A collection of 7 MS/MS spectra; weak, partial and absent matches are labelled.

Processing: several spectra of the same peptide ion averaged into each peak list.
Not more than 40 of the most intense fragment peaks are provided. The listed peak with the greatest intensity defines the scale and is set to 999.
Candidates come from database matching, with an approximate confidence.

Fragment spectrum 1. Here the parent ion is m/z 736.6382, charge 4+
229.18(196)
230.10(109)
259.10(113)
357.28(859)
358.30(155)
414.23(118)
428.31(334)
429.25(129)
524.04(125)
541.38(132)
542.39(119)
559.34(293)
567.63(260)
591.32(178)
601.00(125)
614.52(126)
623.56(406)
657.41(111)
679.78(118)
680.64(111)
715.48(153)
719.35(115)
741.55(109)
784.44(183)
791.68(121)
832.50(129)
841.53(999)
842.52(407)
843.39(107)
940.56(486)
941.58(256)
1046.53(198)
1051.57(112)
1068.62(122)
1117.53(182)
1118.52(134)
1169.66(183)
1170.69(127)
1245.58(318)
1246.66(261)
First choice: LDANLKDFEAQLASTEKQVGN[Deamidated]ELAPLK
Match confidence: fairly confident
Share of listed intensity explained: 63% | Backbone bonds with an ion: 11 of 26
Assigned peaks: b2 at 229.18 | y3 at 357.28 | y3 13C at 358.30 | b4 at 414.23 | y4 at 428.31 | y4 13C at 429.25 | b9(2+) at 524.04 | y5 at 541.38 | b10(2+) at 559.34 | b11(2+) at 623.56 | b13(2+) at 715.48 | y15-18(2+) at 784.44 | y8 at 842.52 | y8 13C at 843.39 | y18-18(2+) at 940.56 | y9 at 941.58 | b9 at 1046.53 | b19(2+) or y10-18 at 1051.57 | b10 at 1117.53 | b10 13C at 1118.52 | b11 at 1245.58 | b11 13C at 1246.66

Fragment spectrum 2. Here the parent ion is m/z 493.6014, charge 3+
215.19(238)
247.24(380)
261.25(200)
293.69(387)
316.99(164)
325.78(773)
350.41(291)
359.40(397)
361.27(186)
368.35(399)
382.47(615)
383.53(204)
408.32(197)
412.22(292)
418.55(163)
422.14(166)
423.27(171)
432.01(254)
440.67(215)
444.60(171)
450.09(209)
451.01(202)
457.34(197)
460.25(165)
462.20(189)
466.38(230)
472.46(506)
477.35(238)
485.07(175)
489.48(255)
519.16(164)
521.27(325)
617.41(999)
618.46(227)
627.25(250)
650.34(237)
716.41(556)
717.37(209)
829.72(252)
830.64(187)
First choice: HM[Oxidation]VHELVSNLRK
Match confidence: fairly confident
Share of listed intensity explained: 40% | Backbone bonds with an ion: 4 of 11 | Source protein: Triosephosphate isomerase (tpiA, P0A858) | Organism: Escherichia coli
Assigned peaks: b4(2+) at 261.25 | b5(2+) at 325.78 | b6(2+) at 382.47 | b7(2+) at 432.01 | b8-18(2+) at 466.38 | b4 at 521.27 | y5 at 617.41 | y5 13C at 618.46 | b5 at 650.34 | y6 at 716.41 | y6 13C at 717.37

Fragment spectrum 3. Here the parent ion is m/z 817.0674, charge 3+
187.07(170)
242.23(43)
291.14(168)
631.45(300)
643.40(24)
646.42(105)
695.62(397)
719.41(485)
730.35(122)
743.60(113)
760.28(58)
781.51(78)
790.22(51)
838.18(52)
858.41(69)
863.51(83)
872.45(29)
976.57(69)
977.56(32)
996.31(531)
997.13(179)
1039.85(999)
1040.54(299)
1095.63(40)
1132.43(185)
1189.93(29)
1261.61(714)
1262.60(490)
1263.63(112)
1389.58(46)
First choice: ADGQSGM[Oxidation]NLGLKPSTNDTIEIGSK
Match confidence: fairly confident
Share of listed intensity explained: 75% | Backbone bonds with an ion: 10 of 23 | Source protein: Pyrroloquinoline quinone transporter (pqqU, P76115) | Organism: Escherichia coli
Assigned peaks: b2 at 187.07 | y3 at 291.14 | y12(2+) at 631.45 | b13(2+) at 643.40 | y6 at 646.42 | y13(2+) at 695.62 | y7-17 at 730.35 | y14-17(2+) at 743.60 | b8-17 at 760.28 | b9-18 at 872.45 | y9 at 976.57 | y9 13C at 977.56 | y19(2+) at 996.31 | y20(2+) at 1039.85 | y22(2+) at 1132.43 | y23(2+) at 1189.93 | y12 at 1261.61 | y12 13C at 1262.60 | y13 at 1389.58

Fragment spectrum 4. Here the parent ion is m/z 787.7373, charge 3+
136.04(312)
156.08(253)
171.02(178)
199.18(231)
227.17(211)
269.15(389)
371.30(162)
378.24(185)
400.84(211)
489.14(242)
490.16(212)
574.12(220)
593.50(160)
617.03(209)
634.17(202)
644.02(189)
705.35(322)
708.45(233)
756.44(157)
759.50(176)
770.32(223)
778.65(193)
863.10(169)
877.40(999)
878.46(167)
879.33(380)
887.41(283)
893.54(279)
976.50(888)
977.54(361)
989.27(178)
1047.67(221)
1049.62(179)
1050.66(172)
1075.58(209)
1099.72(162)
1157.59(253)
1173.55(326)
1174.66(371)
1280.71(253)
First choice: LLTSPVLYN[Deamidated]GNLVVGDSEGYLH
Match confidence: leaning
Lower-ranked matches: LLTSPVLYNGN[Deamidated]LVVGDSEGYLH, doubtful
Localization is not certain.
Source protein: Outer membrane protein assembly factor BamB (bamB, P77774) | Organism: Escherichia coli
Assigned peaks (top candidate): imm Y at 136.04 | y1 at 156.08 | a2 at 199.18 | b2 at 227.17 | y2 at 269.15 | y4 or y9(2+) at 489.14 | b12(2+) at 644.02 | y6 at 705.35 | y8 at 877.40 | y8 13C at 878.46 | b8 at 887.41 | y9 at 976.50 | y9 13C at 977.54 | y10 at 1075.58 | b11 at 1173.55

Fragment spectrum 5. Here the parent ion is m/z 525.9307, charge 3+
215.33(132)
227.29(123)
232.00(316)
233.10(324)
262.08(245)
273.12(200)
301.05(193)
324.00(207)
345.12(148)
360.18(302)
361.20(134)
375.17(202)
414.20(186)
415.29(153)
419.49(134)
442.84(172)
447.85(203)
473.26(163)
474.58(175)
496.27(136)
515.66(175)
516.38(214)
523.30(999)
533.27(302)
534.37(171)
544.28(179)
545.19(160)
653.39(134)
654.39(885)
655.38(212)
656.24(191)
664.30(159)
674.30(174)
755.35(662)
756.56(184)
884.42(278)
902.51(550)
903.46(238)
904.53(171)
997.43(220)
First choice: IFNWLFTMYQGR
Match confidence: confident
Share of listed intensity explained: 57% | Backbone bonds with an ion: 7 of 11 | Source protein: Cytochrome bo(3) ubiquinol oxidase subunit 1 (cyoB, P0ABI8) | Organism: Escherichia coli
Assigned peaks: y2 at 232.00 | a2 at 233.10 | y3 at 360.18 | b3 at 375.17 | y7-18(2+) at 442.84 | y4 at 523.30 | a4 at 533.27 | b4-17 at 544.28 | y5 at 654.39 | y5 13C at 655.38 | b5 at 674.30 | y6 at 755.35 | y7-18 at 884.42 | y7 at 902.51 | y7 13C at 903.46

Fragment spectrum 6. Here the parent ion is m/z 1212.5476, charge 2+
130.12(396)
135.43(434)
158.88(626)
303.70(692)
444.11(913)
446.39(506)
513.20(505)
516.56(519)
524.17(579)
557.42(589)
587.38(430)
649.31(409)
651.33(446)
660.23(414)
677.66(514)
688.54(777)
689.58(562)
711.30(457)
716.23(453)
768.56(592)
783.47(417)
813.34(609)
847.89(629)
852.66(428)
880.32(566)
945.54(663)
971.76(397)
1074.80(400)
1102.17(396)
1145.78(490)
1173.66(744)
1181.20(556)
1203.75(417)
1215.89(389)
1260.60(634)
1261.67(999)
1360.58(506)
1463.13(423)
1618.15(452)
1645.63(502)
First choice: ELAGWMC[Methylthio]DVLDSINDEAVIER
Match confidence: fairly confident
Share of listed intensity explained: 21% | Backbone bonds with an ion: 7 of 20 | Source protein: Serine hydroxymethyltransferase (glyA, P0A825) | Organism: Escherichia coli
Assigned peaks: y4 at 516.56 | b5 at 557.42 | y5 at 587.38 | b6 at 688.54 | y8 at 945.54 | y10 at 1145.78 | prec-18(2+) at 1203.75 | y11 at 1260.60

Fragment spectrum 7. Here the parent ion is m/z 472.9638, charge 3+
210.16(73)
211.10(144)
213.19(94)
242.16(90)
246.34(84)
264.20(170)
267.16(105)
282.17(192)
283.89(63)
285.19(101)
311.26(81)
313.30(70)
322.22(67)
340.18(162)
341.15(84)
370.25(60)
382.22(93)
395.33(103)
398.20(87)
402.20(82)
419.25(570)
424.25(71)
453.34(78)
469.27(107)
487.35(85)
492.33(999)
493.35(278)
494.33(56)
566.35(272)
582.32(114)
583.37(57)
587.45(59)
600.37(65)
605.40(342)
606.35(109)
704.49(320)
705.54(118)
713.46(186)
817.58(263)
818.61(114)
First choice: ALGASSILVL[Label:13C(6)]PIEK
Match confidence: fairly confident
Share of listed intensity explained: 37% | Backbone bonds with an ion: 6 of 13 | Source protein: ATP phosphoribosyltransferase (hisG, P60757) | Organism: Escherichia coli
Assigned peaks: b3 at 242.16 | a4 at 285.19 | b4 at 313.30 | b5-18 at 382.22 | b6-18 or y4-17 at 469.27 | b6 at 487.35 | b7-18 at 582.32 | b7-18 13C at 583.37 | y5-18 at 587.45 | b7 at 600.37 | y5 at 605.40 | y5 13C at 606.35 | y6 at 704.49 | y6 13C at 705.54 | b8 at 713.46 | y7 at 817.58 | y7 13C at 818.61

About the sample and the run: This one is from Escherichia coli. Dissociation method: HCD. The fragment scans are low resolution (about ±0.5 m/z).